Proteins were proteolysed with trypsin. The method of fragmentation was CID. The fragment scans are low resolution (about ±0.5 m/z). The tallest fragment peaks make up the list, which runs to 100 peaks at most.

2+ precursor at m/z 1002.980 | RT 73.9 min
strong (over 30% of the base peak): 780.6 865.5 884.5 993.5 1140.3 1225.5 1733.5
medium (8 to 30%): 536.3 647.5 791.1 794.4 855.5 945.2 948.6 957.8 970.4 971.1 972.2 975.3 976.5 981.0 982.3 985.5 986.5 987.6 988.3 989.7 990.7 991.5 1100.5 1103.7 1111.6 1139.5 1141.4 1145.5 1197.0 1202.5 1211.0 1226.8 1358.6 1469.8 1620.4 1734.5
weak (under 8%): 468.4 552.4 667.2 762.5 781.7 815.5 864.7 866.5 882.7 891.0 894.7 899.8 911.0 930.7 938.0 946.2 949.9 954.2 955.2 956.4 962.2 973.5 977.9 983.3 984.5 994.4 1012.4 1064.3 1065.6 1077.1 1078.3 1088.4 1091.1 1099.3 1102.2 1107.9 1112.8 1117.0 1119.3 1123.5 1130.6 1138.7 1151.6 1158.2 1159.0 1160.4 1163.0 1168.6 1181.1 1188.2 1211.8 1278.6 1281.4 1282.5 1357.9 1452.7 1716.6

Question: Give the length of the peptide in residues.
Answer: It contains 17 residues.

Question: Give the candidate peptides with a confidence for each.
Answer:
  (-17.03)-QLAEQNLNVFAM(+15.99)DM(+15.99)IPR, 99%

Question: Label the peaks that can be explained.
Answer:
y5 647.5
y6 794.4
y7 865.5
y8 1012.4
y9 1111.6
y10 1225.5
y12 1452.7
y13²⁺ 791.1
y14²⁺ 855.5
y15²⁺ 891.0
b6 667.2
b7 780.6
b9 993.5
b10 1140.3
b12 1358.6
b15 1733.5
b5-NH3 536.3
b9-H2O 975.3
b9-NH3 976.5
b10-NH3 1123.5
b7 iso1 781.7
y9 iso1 1112.8
b10 iso1 1141.4
b15 iso1 1734.5